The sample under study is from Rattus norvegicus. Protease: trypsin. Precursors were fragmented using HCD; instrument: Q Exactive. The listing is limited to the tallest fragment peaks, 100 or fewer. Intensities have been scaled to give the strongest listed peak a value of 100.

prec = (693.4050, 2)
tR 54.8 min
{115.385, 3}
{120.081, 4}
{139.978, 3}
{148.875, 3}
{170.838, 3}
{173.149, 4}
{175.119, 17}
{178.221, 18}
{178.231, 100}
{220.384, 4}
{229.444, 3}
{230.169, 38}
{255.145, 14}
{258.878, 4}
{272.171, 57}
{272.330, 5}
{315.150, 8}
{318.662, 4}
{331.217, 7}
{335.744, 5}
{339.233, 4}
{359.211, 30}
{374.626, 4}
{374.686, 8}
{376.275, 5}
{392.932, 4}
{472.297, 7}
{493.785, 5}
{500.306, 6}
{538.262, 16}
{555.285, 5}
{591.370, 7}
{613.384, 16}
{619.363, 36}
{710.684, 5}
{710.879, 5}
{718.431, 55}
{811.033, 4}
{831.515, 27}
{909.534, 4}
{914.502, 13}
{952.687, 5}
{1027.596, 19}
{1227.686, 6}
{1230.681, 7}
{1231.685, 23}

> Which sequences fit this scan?
  (tmt)-ELFVLPGEPR 0.99

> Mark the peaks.
272.171 is y2, 718.431 is b4, 230.169 is cleaved tag, 619.363 is b3, 359.211 is b1, 831.515 is b5, 1027.596 is y9, 175.119 is y1, 538.262 is y5-NH3, 255.145 is y2-NH3, 914.502 is y8, 591.370 is a3, 331.217 is a1, 472.297 is b2, 555.285 is y5, 120.081 is F immonium